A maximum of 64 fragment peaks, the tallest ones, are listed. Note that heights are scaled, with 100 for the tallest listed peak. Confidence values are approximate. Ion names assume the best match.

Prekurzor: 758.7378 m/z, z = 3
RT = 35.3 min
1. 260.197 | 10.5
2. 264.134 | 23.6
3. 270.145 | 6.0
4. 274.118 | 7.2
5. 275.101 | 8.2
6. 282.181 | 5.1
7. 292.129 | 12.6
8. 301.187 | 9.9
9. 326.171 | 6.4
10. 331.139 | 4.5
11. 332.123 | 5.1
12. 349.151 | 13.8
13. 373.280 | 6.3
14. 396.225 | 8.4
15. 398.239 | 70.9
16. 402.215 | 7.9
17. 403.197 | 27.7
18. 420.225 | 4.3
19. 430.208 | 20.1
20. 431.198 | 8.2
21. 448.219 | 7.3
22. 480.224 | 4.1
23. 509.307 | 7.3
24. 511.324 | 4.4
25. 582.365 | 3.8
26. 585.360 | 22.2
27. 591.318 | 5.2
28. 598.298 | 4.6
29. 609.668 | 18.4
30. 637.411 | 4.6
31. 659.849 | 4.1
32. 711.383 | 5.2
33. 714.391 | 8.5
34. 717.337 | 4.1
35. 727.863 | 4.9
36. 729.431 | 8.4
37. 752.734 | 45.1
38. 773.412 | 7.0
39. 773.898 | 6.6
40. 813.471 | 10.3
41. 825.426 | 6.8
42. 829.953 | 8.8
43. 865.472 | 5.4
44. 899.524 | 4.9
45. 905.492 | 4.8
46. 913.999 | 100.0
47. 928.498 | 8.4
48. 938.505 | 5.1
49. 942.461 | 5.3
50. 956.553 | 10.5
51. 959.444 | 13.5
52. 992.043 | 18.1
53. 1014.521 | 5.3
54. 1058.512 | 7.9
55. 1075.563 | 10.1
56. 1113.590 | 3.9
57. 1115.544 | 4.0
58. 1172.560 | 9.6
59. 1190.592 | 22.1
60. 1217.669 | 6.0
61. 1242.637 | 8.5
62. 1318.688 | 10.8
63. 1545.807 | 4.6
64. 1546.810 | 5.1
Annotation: y2 +IK 260.20, y3 +I 373.28, y5 +PD 585.36, y7 +VE 813.47, y8 +D 928.50, y9 +F 1075.56, y10 +D 1190.59, y11 +K 1318.69, y11++ 659.85, y13 +NL 1545.81, y13++ 773.41, y14++ +I 829.95, y15++ +A 865.47, y16++ +P 914.00, y18++ +GV 992.04, b2 +QY 292.13, b3 +G 349.15, b4 +V 448.22, y16-NH3++ 905.49, b2-H2O 274.12, b2-NH3 275.10, b3-H2O 331.14, b3-NH3 332.12, b4-H2O 430.21, b6-H2O 598.30, b7-H2O 711.38, b8-H2O 825.43, b9-H2O 938.51, b11-H2O++ 591.32, b17-H2O++ 942.46, a2 264.13, a4 420.23, prec-H2O+++ 752.73, internal PAI 282.18, internal VEP 326.17, internal PAIN 396.23, internal PAINL 509.31, y13 M+1 1546.81
Proposed peptide: QYGVPAINLKDFDVEPDIIK
Probability: 99%
Could also be: nothing close
Modified residues: none; Molecular formula: C105H164N24O32; Theoretical neutral mass: 2273.1943 Da; Precursor mass error: -1.2 ppm; Intensity explained: 63%; Backbone bonds with an ion: 14 of 19; Species: Myxococcus xanthus
Probably mixed in: TMRPEVMGGVGGFGGLFALPPGK/3 at m/z 759.06, with y3 301.19, y4 398.24, y5 511.32, y7 729.43, y10 956.55, b9 959.44, b10 1058.51, b12 1172.56, y13 1217.67

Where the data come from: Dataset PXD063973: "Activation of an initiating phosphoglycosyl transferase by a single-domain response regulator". The sample comes from Myxococcus xanthus DK 1622. Sample details: strain: DK1622 background; material: cells. The sample was digested using trypsin. The measurements used Orbitrap Exploris 480 as the mass spectrometer and HCD for fragmentation.